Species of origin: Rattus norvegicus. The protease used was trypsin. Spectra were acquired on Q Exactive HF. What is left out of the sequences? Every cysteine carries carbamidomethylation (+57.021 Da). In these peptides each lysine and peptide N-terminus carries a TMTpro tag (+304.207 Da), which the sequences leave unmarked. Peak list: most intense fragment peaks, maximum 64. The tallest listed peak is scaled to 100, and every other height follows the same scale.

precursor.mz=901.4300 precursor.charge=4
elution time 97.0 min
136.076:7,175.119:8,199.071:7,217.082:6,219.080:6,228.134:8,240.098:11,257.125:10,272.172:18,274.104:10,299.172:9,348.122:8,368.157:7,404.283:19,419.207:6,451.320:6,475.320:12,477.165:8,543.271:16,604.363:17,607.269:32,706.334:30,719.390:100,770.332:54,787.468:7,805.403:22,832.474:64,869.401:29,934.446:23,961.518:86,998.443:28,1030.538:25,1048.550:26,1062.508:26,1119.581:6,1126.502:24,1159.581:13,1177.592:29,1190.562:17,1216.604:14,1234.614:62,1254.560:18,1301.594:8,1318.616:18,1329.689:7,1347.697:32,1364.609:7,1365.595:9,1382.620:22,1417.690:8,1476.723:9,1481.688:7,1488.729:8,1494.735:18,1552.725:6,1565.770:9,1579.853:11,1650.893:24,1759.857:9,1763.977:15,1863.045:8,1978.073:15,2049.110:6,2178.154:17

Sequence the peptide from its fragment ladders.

With m/z 901.4300 and charge 4+, the precursor has a neutral mass of 3601.691 Da.

For the y series, read from the C-terminus and start from water plus a proton (19.018):
y1 175.119: +156.101 = R
y2 272.172: +97.053 = P
y3 419.207: +147.035 = M(+15.99)
y5 607.269: +188.062 = a gap that could be G + M, or S + T
y6 770.332: +163.063 = Y
y7 869.401: +99.069 = V
y8 998.443: +129.042 = E
y9 1126.502: +128.059 = Q
y10 1254.560: +128.058 = Q
y11 1382.620: +128.060 = Q
y12 1481.688: +99.068 = V
y13 1552.725: +71.037 = A
Last y -> MH+ (whole peptide): 2049.97 = an open gap

Take a proton (1.007) as the start and read the b series from the N-terminus:
b1 404.283: +403.276 = V with the terminal +304.21
b2 475.320: +71.037 = A
b3 604.363: +129.043 = E
b4 719.390: +115.027 = D
b5 832.474: +113.084 = L/I
b6 961.518: +129.044 = E
b7 1048.550: +87.032 = S
b8 1177.592: +129.042 = E
b9 1234.614: +57.022 = G
b10 1347.697: +113.083 = L/I
b11 1494.735: +147.038 = M(+15.99)
b12 1565.770: +71.035 = A

Joining the ladders at b 1565.770 and y 1552.725: 485.21 = an open gap

Reading, N- to C-terminus: VAEDLESEGLM[Oxidation]A[485.21 Da]AVQQQEVY[188.062 Da]M[Oxidation]PR (unresolved stretches are given as masses). I and L are not distinguished.

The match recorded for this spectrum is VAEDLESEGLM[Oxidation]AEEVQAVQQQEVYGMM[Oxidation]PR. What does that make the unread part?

EEVQ weighs 485.212, for the gap of 485.21.
GM weighs 188.062, for the gap of 188.062.
Its calculated mass is 3601.691 Da, and the precursor gives 3601.691.

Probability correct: 0.95
Assigned peaks: 136.08 -> immonium Y, 175.12 -> y1, 199.07 -> ES-H2O internal, 217.08 -> ES internal, 219.08 -> M[Oxidation]A internal, 228.13 -> VQ internal, 257.13 -> QQ internal, 272.17 -> y2, 274.10 -> SEG internal, 299.17 -> VQA internal, 348.12 -> M[Oxidation]AE internal, 404.28 -> b1, 419.21 -> y3, 475.32 -> b2, 477.17 -> M[Oxidation]AEE internal, 543.27 -> y5-CH4SO, 604.36 -> b3, 607.27 -> y5, 706.33 -> y6-CH4SO, 719.39 -> b4, 770.33 -> y6, 805.40 -> y7-CH4SO, 832.47 -> b5, 869.40 -> y7, 934.45 -> y8-CH4SO, 961.52 -> b6, 998.44 -> y8, 1030.54 -> b7-H2O, 1048.55 -> b7, 1062.51 -> y9-CH4SO, 1126.50 -> y9, 1159.58 -> b8-H2O, 1177.59 -> b8, 1190.56 -> y10-CH4SO, 1216.60 -> b9-H2O, 1234.61 -> b9, 1254.56 -> y10, 1318.62 -> y11-CH4SO, 1329.69 -> b10-H2O, 1347.70 -> b10, 1364.61 -> y11-H2O, 1365.60 -> y11-NH3, 1382.62 -> y11, 1417.69 -> y12-CH4SO, 1476.72 -> b11-H2O, 1481.69 -> y12, 1488.73 -> y13-CH4SO, 1494.74 -> b11, 1552.73 -> y13, 1565.77 -> b12, 1759.86 -> b14-CH4SO